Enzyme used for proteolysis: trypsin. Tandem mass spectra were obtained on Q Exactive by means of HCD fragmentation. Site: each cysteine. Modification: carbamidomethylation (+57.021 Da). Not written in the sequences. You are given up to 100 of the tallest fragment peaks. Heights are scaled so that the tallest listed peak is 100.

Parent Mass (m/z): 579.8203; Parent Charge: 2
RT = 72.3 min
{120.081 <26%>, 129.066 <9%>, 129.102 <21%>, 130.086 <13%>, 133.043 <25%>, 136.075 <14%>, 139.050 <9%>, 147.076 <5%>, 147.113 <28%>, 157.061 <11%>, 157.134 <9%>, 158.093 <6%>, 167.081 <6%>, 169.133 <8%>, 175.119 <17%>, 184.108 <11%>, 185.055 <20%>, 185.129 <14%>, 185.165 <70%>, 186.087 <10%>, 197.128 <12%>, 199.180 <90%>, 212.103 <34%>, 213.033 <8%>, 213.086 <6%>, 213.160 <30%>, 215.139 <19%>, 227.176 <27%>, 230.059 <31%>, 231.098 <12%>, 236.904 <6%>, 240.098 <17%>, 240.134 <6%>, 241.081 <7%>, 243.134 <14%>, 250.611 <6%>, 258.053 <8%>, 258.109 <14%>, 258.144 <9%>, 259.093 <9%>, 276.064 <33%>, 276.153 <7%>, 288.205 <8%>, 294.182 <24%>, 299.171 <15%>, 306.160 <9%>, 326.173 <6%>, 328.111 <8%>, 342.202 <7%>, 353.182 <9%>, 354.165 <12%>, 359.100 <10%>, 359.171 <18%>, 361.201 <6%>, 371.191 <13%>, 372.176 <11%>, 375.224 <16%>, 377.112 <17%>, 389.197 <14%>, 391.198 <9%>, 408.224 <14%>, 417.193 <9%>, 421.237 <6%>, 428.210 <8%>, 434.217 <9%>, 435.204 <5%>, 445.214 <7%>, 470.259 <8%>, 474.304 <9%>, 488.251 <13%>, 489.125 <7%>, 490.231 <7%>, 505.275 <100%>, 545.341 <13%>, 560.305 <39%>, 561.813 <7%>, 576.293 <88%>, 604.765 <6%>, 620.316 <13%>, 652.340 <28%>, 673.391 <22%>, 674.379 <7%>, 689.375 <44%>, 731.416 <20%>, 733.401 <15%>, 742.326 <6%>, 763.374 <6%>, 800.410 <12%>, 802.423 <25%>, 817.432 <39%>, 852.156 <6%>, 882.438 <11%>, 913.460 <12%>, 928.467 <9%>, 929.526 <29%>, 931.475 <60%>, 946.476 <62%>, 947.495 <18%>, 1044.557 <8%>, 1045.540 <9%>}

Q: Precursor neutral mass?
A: Neutral mass: 1157.626 Da; formula: (m/z − 1.00728) × 2.

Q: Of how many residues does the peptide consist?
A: It contains 10 residues.

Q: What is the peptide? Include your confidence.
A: VLEQIAAQMR [confident]

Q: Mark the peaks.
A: y1-NH3 = 158.09; y1 = 175.12; a2 = 185.17; b2 = 213.16; y2 = 306.16; b3 = 342.20; internal LEQ-H2O = 353.18; internal LEQ = 371.19; y3-NH3 = 417.19; y3 = 434.22; b4 = 470.26; y5 = 576.29; y6 = 689.38; y7-NH3 = 800.41; y7 = 817.43; y8-H2O = 928.47; y8 = 946.48
Likely co-fragmented peptide: CDTEFPNFK, 2+, precursor 579.25. Ions: y1 = 147.11; b2 = 276.06; y2 = 294.18; b3 = 377.11; y3 = 408.22; y4 = 505.28; y5 = 652.34; y7 = 882.44